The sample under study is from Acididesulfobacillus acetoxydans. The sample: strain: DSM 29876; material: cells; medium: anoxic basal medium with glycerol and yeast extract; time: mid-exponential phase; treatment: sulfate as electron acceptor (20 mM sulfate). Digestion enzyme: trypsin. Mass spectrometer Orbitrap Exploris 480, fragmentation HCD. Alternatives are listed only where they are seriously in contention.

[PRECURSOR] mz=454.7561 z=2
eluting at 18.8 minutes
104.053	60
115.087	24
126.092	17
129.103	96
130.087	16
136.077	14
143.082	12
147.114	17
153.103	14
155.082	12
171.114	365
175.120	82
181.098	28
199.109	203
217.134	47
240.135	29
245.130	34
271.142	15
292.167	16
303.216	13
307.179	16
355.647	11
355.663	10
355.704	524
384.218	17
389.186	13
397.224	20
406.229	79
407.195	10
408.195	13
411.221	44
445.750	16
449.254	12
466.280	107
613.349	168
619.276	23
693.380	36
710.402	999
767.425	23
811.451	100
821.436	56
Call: PTPFYKR [near certain]
PTMs: none
Theoretical neutral mass: 907.4916 Da
Precursor mass error: +6.7 ppm
Protein match: Aminomethyltransferase (gcvT, A0A8S0WQU4)
Position in protein: 363-369
Protein's organism: Acididesulfobacillus acetoxydans
Neutral mass: 907.498 Da
Termini: one end was not made by the enzyme
Order not fixed by the main ion series: none
Peaks accounted for: immonium Y at 136.077 | a2 at 171.114 | y1 at 175.120 | b2-H2O at 181.098 | b2 at 199.109 | PF-CO internal at 217.134 | PF internal at 245.130 | YK internal at 292.167 | y2 at 303.216 | y4++ at 307.179 | y5++ at 355.704 | y6-H2O++ at 397.224 | y6++ at 406.229 | PFY internal at 408.195 | p-H2O++ at 445.750 | y3-NH3 at 449.254 | y3 at 466.280 | y4 at 613.349 | y5-NH3 at 693.380 | y5 at 710.402 | y6 at 811.451